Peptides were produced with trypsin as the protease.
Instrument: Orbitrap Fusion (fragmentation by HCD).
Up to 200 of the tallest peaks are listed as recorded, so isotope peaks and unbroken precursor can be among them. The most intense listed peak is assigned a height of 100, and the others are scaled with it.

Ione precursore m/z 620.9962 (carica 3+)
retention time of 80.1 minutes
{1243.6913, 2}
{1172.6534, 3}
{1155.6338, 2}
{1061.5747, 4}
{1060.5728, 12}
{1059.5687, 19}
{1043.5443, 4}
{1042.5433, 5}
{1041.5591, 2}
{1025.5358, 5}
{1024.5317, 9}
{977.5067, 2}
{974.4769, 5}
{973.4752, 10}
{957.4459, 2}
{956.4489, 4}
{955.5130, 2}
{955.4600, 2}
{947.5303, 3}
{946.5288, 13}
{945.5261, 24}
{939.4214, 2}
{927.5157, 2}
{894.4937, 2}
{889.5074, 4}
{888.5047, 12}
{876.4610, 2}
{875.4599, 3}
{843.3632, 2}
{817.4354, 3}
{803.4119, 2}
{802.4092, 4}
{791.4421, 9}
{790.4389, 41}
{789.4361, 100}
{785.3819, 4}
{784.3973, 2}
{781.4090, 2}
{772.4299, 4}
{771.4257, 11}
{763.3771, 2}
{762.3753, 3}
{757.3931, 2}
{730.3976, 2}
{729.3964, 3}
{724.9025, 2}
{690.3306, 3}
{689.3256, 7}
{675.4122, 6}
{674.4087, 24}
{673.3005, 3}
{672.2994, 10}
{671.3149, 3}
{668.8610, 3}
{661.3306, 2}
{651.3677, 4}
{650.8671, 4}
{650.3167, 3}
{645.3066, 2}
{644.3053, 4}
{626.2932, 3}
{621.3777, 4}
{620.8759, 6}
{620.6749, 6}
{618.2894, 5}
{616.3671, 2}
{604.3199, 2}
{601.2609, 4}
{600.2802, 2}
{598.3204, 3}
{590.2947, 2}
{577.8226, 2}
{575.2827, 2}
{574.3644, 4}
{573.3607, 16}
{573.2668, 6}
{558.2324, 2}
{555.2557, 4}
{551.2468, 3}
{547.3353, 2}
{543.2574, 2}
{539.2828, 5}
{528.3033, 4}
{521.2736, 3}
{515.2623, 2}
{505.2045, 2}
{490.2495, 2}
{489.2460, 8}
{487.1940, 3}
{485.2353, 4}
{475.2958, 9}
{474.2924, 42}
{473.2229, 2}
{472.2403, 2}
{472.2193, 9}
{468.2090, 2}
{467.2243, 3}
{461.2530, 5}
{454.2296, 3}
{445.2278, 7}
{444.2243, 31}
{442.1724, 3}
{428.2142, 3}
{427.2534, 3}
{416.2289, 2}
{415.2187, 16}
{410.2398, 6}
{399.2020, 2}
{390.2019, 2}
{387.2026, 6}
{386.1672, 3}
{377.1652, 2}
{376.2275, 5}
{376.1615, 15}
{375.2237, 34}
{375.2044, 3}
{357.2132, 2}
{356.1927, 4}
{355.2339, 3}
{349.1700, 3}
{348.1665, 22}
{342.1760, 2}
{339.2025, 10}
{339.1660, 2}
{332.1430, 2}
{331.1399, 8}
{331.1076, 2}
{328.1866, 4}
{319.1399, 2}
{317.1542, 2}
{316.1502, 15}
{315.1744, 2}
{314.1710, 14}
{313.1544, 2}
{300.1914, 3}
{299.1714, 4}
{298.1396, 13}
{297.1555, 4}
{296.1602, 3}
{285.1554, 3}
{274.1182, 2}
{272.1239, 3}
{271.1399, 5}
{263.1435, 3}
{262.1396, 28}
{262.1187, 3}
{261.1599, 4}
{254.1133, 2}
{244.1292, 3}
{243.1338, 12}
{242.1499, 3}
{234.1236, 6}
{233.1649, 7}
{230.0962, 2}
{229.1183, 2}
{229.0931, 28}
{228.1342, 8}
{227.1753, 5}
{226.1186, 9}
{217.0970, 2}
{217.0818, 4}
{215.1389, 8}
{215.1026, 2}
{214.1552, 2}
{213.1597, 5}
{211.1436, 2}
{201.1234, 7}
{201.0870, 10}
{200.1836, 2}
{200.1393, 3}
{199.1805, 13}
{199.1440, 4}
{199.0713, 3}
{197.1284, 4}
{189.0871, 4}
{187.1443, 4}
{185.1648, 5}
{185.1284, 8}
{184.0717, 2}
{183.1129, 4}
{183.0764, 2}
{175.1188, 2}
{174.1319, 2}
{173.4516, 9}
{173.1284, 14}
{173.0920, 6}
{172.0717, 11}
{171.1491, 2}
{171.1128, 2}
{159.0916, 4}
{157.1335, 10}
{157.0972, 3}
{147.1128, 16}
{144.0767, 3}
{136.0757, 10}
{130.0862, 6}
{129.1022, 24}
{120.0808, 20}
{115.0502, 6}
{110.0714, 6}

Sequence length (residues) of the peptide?
The peptide has 18 residues.

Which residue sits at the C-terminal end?
Lysine (K).

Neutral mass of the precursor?
Result 1859.967 Da; calc: (m/z − 1.00728) × 3.

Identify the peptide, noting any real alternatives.
GGNFLEALNGVDTVVLDK - 99%

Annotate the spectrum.
b2 (115.0502); Imm-F (120.0808); y1-H2O (129.1022); y1-NH3 (130.0862); internal GN-CO (144.0767); y1 (147.1128); internal GV (157.0972); internal AL-CO (157.1335); internal VV-CO (171.1491); internal GN (172.0717); internal EA-CO (173.0920); internal TV-CO (173.1284); internal TV-CO iso1 (174.1319); internal EA-H2O (183.0764); internal TV-H2O (183.1129); internal AL (185.1284); internal VL-CO (185.1648); internal DT-CO (189.0871); internal DT-H2O (199.0713); internal VV (199.1440); internal LN-CO (200.1393); internal EA (201.0870); internal TV (201.1234); internal VL (213.1597); internal VD (215.1026); internal LE-CO (215.1389); internal DT (217.0818); internal LN (228.1342); b3 (229.0931); internal LD (229.1183); b3 iso1 (230.0962); internal FL-CO (233.1649); internal NF-CO (234.1236); internal LE (243.1338); y2-H2O (244.1292); internal FL (261.1599); internal NF (262.1187); y2 (262.1396); y2 iso1 (263.1435); internal NGV (271.1399); internal GVD (272.1239); internal LNG (285.1554); internal LEA-H2O (296.1602); internal VDT-H2O (298.1396); internal ALN (299.1714); internal TVV (300.1914); internal LEA (314.1710); internal LEA iso1 (315.1744); internal VDT (316.1502); internal VDT iso1 (317.1542); internal GNF (319.1399); internal VLD (328.1866); a4 (348.1665); a4 iso1 (349.1700); internal ALNG (356.1927); y3-H2O (357.2132); internal NFL (375.2044); y3 (375.2237); b4 (376.1615); y3 iso1 (376.2275); b4 iso1 (377.1652); internal NGVD (386.1672); internal FLE (390.2019); internal VDTV (415.2187); internal LEAL (427.2534); internal EALN (428.2142); a5 (461.2530); b5-NH3 (472.2193); b5-NH3 iso1 (473.2229); y4 (474.2924); y4 iso1 (475.2958); b5 (489.2460); b5 iso1 (490.2495); y5 (573.3607); y5 iso1 (574.3644); y11-H2O(2+) (577.8226); a6 (590.2947); b6-H2O (600.2802); b6-NH3 (601.2609); b6 (618.2894); a7 (661.3306); b7-H2O (671.3149); b7-NH3 (672.2994); b7-NH3 iso1 (673.3005); y6 (674.4087); y6 iso1 (675.4122); b7 (689.3256); b7 iso1 (690.3306); y7-H2O (771.4257); y7-H2O iso1 (772.4299); b8-H2O (784.3973); b8-NH3 (785.3819); y7 (789.4361); y7 iso1 (790.4389); y7 iso2 (791.4421); b8 (802.4092); b8 iso1 (803.4119); y8 (888.5047); y8 iso1 (889.5074); y9-H2O (927.5157); y9 (945.5261); y9 iso1 (946.5288); y9 iso2 (947.5303); b10-H2O (955.4600); b10-NH3 (956.4489); b10-NH3 iso1 (957.4459); b10 (973.4752); b10 iso1 (974.4769); y10-H2O (1041.5591); y10-NH3 (1042.5433); y10-NH3 iso1 (1043.5443); y10 (1059.5687); y10 iso1 (1060.5728); y10 iso2 (1061.5747); y11-NH3 (1155.6338); y11 (1172.6534); y12 (1243.6913)

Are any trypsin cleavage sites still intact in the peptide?
Missed cleavages: none.

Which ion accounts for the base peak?
m/z 789.4361 corresponds to y7, i.e. the last 7 residues (DTVVLDK), charge 1+.